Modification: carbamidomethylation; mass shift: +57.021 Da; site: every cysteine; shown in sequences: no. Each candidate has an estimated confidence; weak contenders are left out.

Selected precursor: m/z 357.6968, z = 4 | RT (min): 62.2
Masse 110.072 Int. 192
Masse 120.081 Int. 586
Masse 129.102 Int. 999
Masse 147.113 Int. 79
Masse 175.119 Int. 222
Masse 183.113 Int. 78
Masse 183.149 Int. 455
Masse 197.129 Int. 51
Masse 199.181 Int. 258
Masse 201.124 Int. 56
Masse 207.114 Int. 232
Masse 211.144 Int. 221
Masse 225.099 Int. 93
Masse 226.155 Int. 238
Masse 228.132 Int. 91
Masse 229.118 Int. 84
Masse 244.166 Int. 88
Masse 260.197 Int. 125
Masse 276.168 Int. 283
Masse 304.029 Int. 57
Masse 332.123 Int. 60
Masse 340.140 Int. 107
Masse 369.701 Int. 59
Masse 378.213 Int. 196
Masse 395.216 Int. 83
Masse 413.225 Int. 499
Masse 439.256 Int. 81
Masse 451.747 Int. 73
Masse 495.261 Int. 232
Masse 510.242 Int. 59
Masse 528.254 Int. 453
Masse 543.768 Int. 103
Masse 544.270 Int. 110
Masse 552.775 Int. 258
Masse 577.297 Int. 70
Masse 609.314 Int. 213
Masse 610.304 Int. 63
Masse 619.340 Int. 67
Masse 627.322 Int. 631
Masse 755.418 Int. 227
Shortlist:
#1 PLLDSFKVDHTR	very strong, 99%
Elemental formula: C64H102N18O19; Monoisotopic mass: 1426.7569 Da; Explained intensity: 69%; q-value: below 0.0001; Taxon: Helicobacter cinaedi; Order not shown by the fragments: P1-L2
Peaks accounted for: 110.072 imm. H, 120.081 imm. F, 175.119 y1, 183.149 a2, 201.124 int(LD-28), 207.114 y3^2+, 211.144 b2, 229.118 int(LD), 276.168 y2, 369.701 y6-17^2+, 378.213 y6^2+, 395.216 y3-18, 413.225 y3, 439.256 b4, 451.747 y7^2+, 495.261 y8^2+, 510.242 y4-18, 528.254 y4, 543.768 y9-18^2+, 544.270 y9-18^2+ iso1, 552.775 y9^2+, 609.314 y10^2+, 627.322 y5, 755.418 y6

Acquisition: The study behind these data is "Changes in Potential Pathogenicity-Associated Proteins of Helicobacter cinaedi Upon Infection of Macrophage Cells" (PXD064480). Sample species: Helicobacter cinaedi CCUG 18818 = ATCC BAA-847. Conditions of this sample: strain: ATCC BAA-847. The proteins underwent trypsin digestion. Mass spectrometer: Q Exactive HF.